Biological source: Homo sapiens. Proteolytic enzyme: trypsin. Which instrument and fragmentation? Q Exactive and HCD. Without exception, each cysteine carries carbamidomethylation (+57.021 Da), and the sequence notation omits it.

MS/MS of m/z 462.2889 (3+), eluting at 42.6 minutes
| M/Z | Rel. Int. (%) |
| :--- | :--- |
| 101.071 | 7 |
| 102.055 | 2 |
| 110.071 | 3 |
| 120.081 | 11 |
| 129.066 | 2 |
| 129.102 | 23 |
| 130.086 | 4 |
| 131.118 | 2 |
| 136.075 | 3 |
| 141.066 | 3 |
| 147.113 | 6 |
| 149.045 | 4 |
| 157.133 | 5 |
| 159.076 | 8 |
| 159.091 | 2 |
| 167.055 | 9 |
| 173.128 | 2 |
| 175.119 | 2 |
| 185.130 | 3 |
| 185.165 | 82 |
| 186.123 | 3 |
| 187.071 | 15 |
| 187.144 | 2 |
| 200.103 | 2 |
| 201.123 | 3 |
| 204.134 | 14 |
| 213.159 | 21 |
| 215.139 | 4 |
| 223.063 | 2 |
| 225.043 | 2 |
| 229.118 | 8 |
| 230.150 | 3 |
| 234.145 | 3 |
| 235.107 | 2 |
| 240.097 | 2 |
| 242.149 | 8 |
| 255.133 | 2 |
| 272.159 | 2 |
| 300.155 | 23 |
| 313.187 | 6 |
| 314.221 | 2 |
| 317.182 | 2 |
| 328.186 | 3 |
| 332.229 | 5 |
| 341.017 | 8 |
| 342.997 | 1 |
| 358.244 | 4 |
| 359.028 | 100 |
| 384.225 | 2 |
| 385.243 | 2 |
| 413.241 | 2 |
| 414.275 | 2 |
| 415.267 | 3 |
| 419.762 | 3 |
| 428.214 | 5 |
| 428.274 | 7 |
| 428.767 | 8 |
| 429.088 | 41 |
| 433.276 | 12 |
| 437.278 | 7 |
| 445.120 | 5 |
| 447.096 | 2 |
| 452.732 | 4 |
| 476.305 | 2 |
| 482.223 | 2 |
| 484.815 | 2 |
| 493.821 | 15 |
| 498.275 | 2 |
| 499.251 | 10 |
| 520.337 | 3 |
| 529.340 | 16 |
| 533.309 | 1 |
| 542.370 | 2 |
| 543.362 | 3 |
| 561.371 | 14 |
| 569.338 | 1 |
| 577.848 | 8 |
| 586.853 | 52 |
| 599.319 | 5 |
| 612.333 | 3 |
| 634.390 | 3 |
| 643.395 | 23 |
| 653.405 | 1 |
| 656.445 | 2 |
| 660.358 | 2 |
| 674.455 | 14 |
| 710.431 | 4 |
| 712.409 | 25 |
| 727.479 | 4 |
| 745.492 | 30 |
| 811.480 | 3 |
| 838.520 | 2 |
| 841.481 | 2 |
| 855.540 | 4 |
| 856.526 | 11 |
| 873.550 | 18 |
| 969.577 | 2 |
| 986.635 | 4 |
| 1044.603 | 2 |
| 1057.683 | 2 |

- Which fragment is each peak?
  147.113 → y1
204.134 → y2
332.229 → y3
433.276 → y4
561.371 → y5
674.455 → y6
745.492 → y7
873.550 → y8
437.278 → y8++
986.635 → y9
493.821 → y9++
529.340 → y10++
586.853 → y11++
643.395 → y12++
213.159 → b2
328.186 → b3
129.102 → y1-H2O
130.086 → y1-NH3
186.123 → y2-H2O
314.221 → y3-H2O
415.267 → y4-H2O
543.362 → y5-H2O
656.445 → y6-H2O
727.479 → y7-H2O
855.540 → y8-H2O
856.526 → y8-NH3
428.274 → y8-H2O++
428.767 → y8-NH3++
484.815 → y9-H2O++
520.337 → y10-H2O++
577.848 → y11-H2O++
634.390 → y12-H2O++
185.165 → a2
159.076 → int DA-CO
187.071 → int DA
200.103 → int QA
201.123 → int LD-CO
229.118 → int LD
230.150 → int KT
242.149 → int LQ
300.155 → int LDA
313.187 → int ALQ
358.244 → int KTK
384.225 → int ALQA
413.241 → int LDAL
428.214 → int DALQ
101.071 → immonium Q

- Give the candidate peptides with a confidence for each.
  VLDALQAIKTKGK
P(correct): 99%

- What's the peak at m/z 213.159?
  m/z 213.159 corresponds to b2, i.e. the first 2 residues (VL), charge 1+.

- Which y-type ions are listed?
  y1, y2, y3, y4, y5, y6, y7, y8, y9, y10, y11 and y12.

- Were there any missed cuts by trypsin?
  2, on the C-terminal side of K9 and K11.

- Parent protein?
  Carbonic anhydrase 1 (CA1, P00915), residues 161 to 173.